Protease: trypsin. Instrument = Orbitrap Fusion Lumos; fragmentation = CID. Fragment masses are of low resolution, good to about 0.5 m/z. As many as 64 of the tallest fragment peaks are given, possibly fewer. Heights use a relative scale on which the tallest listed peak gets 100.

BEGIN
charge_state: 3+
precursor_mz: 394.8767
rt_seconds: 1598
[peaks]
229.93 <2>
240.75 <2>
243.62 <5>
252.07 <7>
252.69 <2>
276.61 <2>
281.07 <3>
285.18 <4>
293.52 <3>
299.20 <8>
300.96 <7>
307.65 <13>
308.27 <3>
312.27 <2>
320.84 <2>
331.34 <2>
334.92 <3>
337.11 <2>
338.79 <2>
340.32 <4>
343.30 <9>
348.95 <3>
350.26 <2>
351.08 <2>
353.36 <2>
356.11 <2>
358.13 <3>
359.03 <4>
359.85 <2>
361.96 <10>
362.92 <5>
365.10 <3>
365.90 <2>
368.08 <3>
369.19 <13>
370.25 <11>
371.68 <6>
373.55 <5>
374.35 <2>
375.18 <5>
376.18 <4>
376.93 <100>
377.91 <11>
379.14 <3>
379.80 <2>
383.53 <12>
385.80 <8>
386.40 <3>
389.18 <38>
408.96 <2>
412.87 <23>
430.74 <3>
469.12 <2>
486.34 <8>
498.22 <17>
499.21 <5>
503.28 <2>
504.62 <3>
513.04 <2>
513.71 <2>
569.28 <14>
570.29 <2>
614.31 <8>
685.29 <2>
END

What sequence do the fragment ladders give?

The precursor at m/z 394.8767, charge 3+, has a neutral mass of 1181.608 Da.

y ions in order from the C-terminus, measured from water plus a proton (19.018):
y2 312.27: +293.25 = maybe H + R; order not shown
y3 369.19: +56.92 = G
y4 498.22: +129.03 = E
y5 569.28: +71.06 = A
MH+ minus the last y ion: 613.34 = a gap, left open

Take a proton (1.007) as the start and read the b series from the N-terminus:
b1 358.13: +357.12 = Q with the terminal +229.16
b2 486.34: +128.21 = Q
b3 614.31: +127.97 = Q

Putting the steps together: (+229.16)-QQQAEG<gap 293.25>. This is not a full sequence.

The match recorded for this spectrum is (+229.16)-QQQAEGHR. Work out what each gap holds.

293.25 Da is HR, whose residues add up to 293.160.
Whole peptide: calculated 1181.610 Da, measured 1181.608.

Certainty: near certain
Assignments:
312.27 → y2 +HR
369.19 → y3 +G
498.22 → y4 +E
569.28 → y5 +A
285.18 → y5++
358.13 → b1 +(+229.16)-Q
486.34 → b2 +Q
614.31 → b3 +Q
307.65 → b3++
343.30 → b4++ +A
389.18 → p-H2O+++
499.21 → y4 M+1
570.29 → y5 M+1